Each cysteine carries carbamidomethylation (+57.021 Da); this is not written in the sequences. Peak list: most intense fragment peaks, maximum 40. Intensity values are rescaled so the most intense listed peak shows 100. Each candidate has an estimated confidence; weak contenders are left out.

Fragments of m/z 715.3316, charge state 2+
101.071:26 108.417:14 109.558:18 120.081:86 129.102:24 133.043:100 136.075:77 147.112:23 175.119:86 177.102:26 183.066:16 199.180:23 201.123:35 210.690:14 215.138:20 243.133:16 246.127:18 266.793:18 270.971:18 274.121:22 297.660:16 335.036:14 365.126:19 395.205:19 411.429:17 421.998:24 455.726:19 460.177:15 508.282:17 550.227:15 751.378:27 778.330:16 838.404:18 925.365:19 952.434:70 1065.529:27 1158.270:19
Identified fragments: y1 = 175.119, y3 = 395.205, y4 = 508.282, y7 = 838.404, y9 = 1065.529, b3 = 365.126, a2 = 177.102, internal-TI = 215.138, internal-CL-CO = 246.127, internal-CL = 274.121, F immonium = 120.081, C(cam) immonium = 133.043, Y immonium = 136.075
First choice: GFCLNDNTIGYR (almost certain)
Chemical formula: C61H92N18O20S
Error: +2.1 ppm
Bonds covered: 5 of 11
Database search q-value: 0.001
Source protein: EGF-like domain-containing protein (TRIADDRAFT_33810, B3SDB5)
Protein positions: 279-290

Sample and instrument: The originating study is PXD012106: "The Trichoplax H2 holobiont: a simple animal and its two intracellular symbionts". The sample is from Trichoplax sp. H2. The sample: material: whole animals. The enzyme used for digestion was trypsin. Instrument used: Q Exactive. Fragmentation used: HCD.